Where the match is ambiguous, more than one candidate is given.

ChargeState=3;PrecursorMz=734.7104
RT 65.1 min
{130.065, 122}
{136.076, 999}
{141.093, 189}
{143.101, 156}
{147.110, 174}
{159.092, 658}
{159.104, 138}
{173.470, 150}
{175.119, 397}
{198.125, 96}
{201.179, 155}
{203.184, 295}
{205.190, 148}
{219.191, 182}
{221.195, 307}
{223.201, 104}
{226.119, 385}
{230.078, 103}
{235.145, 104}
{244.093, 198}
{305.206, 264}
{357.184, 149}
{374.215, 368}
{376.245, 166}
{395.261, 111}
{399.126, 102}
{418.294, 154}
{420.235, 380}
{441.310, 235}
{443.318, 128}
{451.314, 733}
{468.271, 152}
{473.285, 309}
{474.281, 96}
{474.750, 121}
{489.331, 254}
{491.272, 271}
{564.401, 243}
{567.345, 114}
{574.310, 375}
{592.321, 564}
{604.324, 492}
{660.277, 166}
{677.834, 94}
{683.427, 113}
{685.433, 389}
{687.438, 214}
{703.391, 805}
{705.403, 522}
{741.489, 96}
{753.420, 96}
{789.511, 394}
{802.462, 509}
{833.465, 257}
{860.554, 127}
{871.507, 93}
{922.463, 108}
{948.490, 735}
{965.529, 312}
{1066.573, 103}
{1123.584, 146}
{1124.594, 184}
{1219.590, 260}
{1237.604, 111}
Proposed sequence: (itraq8)-DATLQDMGTYVVMVGAAR (99%)
Theoretical neutral mass: 2201.1127 Da | Precursor error: -1.5 ppm | Explained intensity: 51% | Cleavages seen: 15 of 17 | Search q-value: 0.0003 | Order not shown by the fragments: G15-A17
Peak labels:
| m/z | ion |
|---|---|
| 136.076 | imm(Y) |
| 175.119 | y1 |
| 244.093 | int(QD) |
| 357.184 | y4-NH3 |
| 374.215 | y4 |
| 420.235 | b1 |
| 473.285 | y5 |
| 474.750 | y9-NH3++ |
| 491.272 | b2 |
| 574.310 | b3-H2O |
| 592.321 | b3 |
| 604.324 | y6 |
| 703.391 | y7 |
| 705.403 | b4 |
| 802.462 | y8 |
| 833.465 | b5 |
| 948.490 | b6 |
| 965.529 | y9 |
| 1066.573 | y10 |
| 1123.584 | y11 |
| 1124.594 | y11 13C |
| 1219.590 | b9-H2O |
| 1237.604 | b9 |

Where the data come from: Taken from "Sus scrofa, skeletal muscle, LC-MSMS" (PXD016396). The sample is from Sus scrofa domesticus. Experimental condition: run type: fraction series; strain: Duroc x Landrace x Large White crossbred; material: longissimus dorsi skeletal muscle; multiplexed diets: control (1.31% lysine), lysine deficiency (0.83% lysine), lysine rescue, pooled reference; fraction: 8. The proteins underwent trypsin digestion. Instrument: Orbitrap Fusion, HCD.